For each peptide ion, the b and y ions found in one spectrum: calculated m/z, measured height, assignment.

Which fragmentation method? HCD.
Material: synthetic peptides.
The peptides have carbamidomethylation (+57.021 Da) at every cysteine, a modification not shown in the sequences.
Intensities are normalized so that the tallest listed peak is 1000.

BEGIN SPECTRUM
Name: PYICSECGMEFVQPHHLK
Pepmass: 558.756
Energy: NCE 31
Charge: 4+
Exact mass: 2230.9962
ProductMz	Abundance	annotation
147.113	168	y1+
260.197	143	y2+
261.123	354	b2+
316.187	56	y5++
374.207	290	b3+
397.256	202	y3+
429.751	45	y7++
494.904	112	y12+++
503.285	238	y8++
534.238	318	b4+
534.315	61	y4+
567.806	263	y9++
621.270	187	b5+
631.367	1000	y5+
633.327	54	y10++
661.837	419	y11++
741.853	294	y12++
750.313	191	b6+
759.426	143	y6+
858.494	214	y7+
967.365	141	b8+
1005.563	180	y8+
1134.605	58	y9+
END SPECTRUM

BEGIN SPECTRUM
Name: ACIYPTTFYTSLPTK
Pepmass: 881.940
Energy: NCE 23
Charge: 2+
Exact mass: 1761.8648
ProductMz	Abundance	annotation
147.113	4	y1+
232.075	316	b2+
248.160	3	y2+
345.159	533	b3+
345.213	111	y3+
458.297	17	y4+
508.222	196	b4+
545.329	18	y5+
605.275	13	b5+
628.332	121	y11++
646.377	18	y6+
706.323	9	b6+
709.864	171	y12++
766.406	15	y13++
807.371	10	b7+
809.440	38	y7+
846.421	19	y14++
954.439	10	b8+
956.509	40	y8+
1057.556	33	y9+
1117.502	8	b9+
1158.604	44	y10+
1218.550	8	b10+
1255.657	1000	y11+
1305.582	3	b11+
1418.720	343	y12+
1531.804	124	y13+
END SPECTRUM

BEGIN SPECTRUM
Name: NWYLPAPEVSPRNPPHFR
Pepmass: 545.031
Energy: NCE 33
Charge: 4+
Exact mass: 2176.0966
ProductMz	Abundance	annotation
175.119	49	y1+
301.130	184	b2+
322.187	6	y2+
402.888	6	y10+++
464.193	203	b3+
478.253	486	y12+++
501.932	21	y13+++
510.778	46	y8++
534.283	70	y14+++
554.294	100	y9++
556.299	18	y4+
571.978	14	y15+++
577.277	31	b4+
603.828	249	y10++
653.352	54	y5+
668.336	168	b17+++
668.349	168	y11++
716.876	1000	y12++
752.394	231	y13++
767.395	16	y6+
800.921	550	y14++
857.463	7	y15++
END SPECTRUM

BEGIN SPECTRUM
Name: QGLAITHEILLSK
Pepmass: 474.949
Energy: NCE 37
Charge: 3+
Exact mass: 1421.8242
ProductMz	Abundance	annotation
147.113	573	y1+
186.087	107	b2+
234.145	1000	y2+
299.171	76	b3+
347.229	413	y3+
420.253	813	y7++
460.313	259	y4+
470.777	571	y8++
527.319	94	y9++
562.837	182	y10++
573.397	257	y5+
702.440	531	y6+
839.499	250	y7+
940.546	239	y8+
END SPECTRUM

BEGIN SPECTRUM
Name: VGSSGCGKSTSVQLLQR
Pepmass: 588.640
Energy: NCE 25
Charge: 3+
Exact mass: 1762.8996
ProductMz	Abundance	annotation
157.097	241	b2+
175.119	114	y1+
244.129	91	b3+
265.176	27	y4++
303.178	124	y2+
329.206	95	y5++
331.161	40	b4+
378.740	51	y6++
388.183	15	b5+
416.262	318	y3+
504.724	71	b11++
529.346	430	y4+
548.213	22	b6+
554.259	35	b12++
608.854	84	y11++
618.288	173	b13++
657.404	519	y5+
674.830	79	b14++
688.869	117	y12++
717.380	286	y13++
731.372	34	b15++
733.330	36	b8+
756.473	90	y6+
760.896	291	y14++
795.401	40	b16++
804.412	473	y15++
832.923	1000	y16++
843.505	82	y7+
921.409	73	b10+
944.552	29	y8+
1008.441	66	b11+
1031.584	48	y9+
1107.510	55	b12+
END SPECTRUM